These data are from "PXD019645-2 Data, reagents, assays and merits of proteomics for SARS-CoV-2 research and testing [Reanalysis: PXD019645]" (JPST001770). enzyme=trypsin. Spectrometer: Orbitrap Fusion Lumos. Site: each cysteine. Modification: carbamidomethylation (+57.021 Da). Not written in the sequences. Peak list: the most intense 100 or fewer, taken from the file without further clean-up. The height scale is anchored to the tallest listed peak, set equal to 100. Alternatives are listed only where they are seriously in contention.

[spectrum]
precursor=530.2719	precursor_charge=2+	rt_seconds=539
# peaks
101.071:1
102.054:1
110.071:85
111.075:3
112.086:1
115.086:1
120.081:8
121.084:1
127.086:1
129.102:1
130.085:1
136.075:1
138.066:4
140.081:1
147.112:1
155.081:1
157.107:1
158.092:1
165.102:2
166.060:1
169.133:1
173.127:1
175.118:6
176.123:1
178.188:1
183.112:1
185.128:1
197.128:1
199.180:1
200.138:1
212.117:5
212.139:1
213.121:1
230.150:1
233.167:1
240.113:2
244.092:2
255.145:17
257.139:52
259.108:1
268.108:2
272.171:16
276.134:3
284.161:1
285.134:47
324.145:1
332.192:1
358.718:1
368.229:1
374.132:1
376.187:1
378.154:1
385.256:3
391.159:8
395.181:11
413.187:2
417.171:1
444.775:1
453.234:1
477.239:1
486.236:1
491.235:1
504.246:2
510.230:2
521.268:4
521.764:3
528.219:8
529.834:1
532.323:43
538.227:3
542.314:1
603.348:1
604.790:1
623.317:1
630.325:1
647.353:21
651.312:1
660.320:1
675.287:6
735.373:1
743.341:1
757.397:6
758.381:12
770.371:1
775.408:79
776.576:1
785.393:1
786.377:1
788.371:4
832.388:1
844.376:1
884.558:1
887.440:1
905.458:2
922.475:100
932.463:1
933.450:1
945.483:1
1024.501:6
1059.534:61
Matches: {"HFQDFIPR": "confident, 99%"}
Modifications: none
Molecular formula: C50H70N14O12
Share of listed intensity explained: 89%
Bond coverage: 7 of 7
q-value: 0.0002
Observed mass: 1058.529 Da
Residues whose order the peaks leave open: none
Explained peaks: 101.07 -> imm Q, 110.07 -> imm H, 111.08 -> imm H isotope, 112.09 -> imm R-17, 120.08 -> imm F, 121.08 -> imm F isotope, 157.11 -> y1-18, 158.09 -> y1-17, 175.12 -> y1, 176.12 -> y1 isotope, 244.09 -> QD internal, 255.15 -> y2-17, 257.14 -> a2, 272.17 -> y2, 276.13 -> FQ internal, 285.13 -> b2, 368.23 -> y3-17, 376.19 -> DFI internal, 385.26 -> y3, 391.16 -> FQD internal, 395.18 -> b3-18, 504.25 -> QDFI internal, 521.27 -> precursor-18^2, 528.22 -> b4, 532.32 -> y4, 538.23 -> FQDF internal, 630.33 -> y5-17, 647.35 -> y5, 675.29 -> b5, 757.40 -> y6-18, 758.38 -> y6-17, 775.41 -> y6, 788.37 -> b6, 905.46 -> y7-17, 922.48 -> y7, 1059.53 -> precursor